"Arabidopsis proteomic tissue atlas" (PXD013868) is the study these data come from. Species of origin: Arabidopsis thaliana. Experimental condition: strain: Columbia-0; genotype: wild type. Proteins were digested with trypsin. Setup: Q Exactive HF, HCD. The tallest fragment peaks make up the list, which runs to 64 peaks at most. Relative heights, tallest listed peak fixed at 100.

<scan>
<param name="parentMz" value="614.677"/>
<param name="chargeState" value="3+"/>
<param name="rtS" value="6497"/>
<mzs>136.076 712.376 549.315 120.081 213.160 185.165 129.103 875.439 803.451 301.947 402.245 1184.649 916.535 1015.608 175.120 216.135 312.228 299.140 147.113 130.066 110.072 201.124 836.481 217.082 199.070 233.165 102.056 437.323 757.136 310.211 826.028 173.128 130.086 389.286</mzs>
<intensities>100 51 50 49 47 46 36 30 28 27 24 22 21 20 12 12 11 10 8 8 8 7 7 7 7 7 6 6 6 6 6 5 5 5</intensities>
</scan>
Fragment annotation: a1 = 102.056; immonium F = 120.081; immonium Y = 136.076; internal SL-CO = 173.128; y1 = 175.120; internal VI-CO = 185.165; b2-H2O = 199.070; internal SL = 201.124; internal VI = 213.160; internal SK = 216.135; b2 = 217.082; internal PVI = 310.211; y3 = 402.245; y4 = 549.315; y5 = 712.376; b8-H2O = 836.481; y6 = 875.439; y9 = 1184.649
Best match: ESLLSKPVIYYFLNR (confident)
Formula: C88H136N20O23; Monoisotopic mass: 1841.0087 Da; Matched intensity: 70%; Backbone bonds with an ion: 7 of 14; Measured neutral mass: 1841.009 Da